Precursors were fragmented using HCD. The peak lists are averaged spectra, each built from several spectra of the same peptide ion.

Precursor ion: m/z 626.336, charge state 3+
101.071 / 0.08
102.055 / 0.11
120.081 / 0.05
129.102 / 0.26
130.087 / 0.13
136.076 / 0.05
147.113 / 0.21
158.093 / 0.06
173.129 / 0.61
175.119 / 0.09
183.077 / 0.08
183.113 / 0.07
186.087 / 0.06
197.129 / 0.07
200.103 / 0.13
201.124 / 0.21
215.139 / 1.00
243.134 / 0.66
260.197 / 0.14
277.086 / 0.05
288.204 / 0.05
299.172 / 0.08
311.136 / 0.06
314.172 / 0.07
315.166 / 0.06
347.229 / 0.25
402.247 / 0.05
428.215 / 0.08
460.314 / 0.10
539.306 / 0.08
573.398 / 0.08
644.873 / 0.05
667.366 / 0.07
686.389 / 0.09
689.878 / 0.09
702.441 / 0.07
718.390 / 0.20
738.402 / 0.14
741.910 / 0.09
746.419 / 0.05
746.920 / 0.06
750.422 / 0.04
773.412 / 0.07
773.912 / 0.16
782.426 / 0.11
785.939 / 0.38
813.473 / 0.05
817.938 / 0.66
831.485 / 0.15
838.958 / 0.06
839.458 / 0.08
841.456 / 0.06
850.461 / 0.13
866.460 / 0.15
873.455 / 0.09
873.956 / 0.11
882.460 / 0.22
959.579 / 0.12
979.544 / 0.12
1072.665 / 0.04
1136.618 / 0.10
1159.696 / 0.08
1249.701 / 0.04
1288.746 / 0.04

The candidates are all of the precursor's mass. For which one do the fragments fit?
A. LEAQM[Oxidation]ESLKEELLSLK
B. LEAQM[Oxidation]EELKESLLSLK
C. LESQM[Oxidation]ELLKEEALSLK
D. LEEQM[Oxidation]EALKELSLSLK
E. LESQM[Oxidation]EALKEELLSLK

Option A.

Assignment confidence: 99%
Fragment annotation:
y(1): 147.113
y(2): 260.197
y(3): 347.229
y(4): 460.314
y(5): 573.398
y(6): 702.441
y(7): 831.485
y(8): 959.579
y(9): 1072.665
y(10): 1159.696
y(11): 1288.746
y(11)++: 644.873
y(12)++: 718.390
y(13)++: 782.426
y(14)++: 817.938
y(15)++: 882.460
b(2): 243.134
b(3): 314.172
y(1)-H2O: 129.102
y(1)-NH3: 130.087
y(7)-H2O: 813.473
y(12)-CH4SO++: 686.389
y(13)-CH4SO++: 750.422
y(13)-H2O++: 773.412
y(13)-NH3++: 773.912
y(14)-CH4SO++: 785.939
y(15)-CH4SO++: 850.461
y(15)-H2O++: 873.455
a(2): 215.139
int SL-CO: 173.129
int SL-H2O: 183.113
int AQ: 200.103
int SL: 201.124
int M[Oxidation]E: 277.086
imm Q: 101.071
imm E: 102.055
y(15)-H2O++ iso1: 873.956